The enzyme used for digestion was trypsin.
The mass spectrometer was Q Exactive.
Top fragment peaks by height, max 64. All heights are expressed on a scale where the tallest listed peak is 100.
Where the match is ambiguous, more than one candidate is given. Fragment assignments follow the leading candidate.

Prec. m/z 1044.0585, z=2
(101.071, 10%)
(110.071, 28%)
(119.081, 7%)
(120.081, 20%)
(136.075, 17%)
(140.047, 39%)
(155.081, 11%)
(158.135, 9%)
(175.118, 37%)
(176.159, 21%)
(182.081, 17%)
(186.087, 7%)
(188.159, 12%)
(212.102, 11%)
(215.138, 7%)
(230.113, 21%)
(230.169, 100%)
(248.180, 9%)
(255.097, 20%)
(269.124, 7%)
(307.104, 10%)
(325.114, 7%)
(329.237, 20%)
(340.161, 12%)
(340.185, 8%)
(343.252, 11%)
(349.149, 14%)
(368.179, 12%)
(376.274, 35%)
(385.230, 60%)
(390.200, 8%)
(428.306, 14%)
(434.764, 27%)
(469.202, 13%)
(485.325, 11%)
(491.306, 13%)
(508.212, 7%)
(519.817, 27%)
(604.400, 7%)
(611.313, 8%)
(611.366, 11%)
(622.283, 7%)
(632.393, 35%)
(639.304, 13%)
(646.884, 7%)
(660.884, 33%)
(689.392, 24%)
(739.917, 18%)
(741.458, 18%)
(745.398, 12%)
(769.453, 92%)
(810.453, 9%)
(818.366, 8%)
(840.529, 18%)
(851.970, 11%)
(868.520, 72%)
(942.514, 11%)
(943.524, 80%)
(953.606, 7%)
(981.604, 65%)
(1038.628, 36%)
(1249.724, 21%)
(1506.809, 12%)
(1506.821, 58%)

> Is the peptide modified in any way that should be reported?
Yes. Reportable: a TMT 6/10/11-plex tag on the N-terminus.

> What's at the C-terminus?
The residue is tyrosine (Y).

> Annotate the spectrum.
Q immonium (101.071); H immonium (110.071); F immonium (120.081); Y immonium (136.075); internal GP (155.081); y1 (182.081); internal NA (186.087); internal PN (212.102); internal IT (215.138); internal TQ (230.113); whole tag (230.169); internal GPN (269.124); b1 (329.237); internal GPNA (340.161); y3-H2O (349.149); b2 (428.306); internal PNAGE (469.202); b3 (485.325); a4 (604.400); b4 (632.393); b11++ (660.884); b12++ (689.392); a5 (741.458); b13-NH3++ (745.398); b5 (769.453); b14++ (810.453); a6 (840.529); b15-H2O++ (851.970); b6 (868.520); a7 (953.606); b7 (981.604); b8 (1038.628); b10 (1249.724); b13 (1506.821)

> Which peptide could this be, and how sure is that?
(tmt)-VVGFHVLGPNAGEITQGY (confidence 0.99)

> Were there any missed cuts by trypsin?
The peptide contains none.

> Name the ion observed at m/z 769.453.
The peak at m/z 769.453 is b5: the first 5 residues (VVGFH), charge 1+.

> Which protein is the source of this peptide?
thioredoxin-disulfide reductase (NADPH) (NEMVEDRAFT_v1g188544, A7SDH7), residues 531 to 548.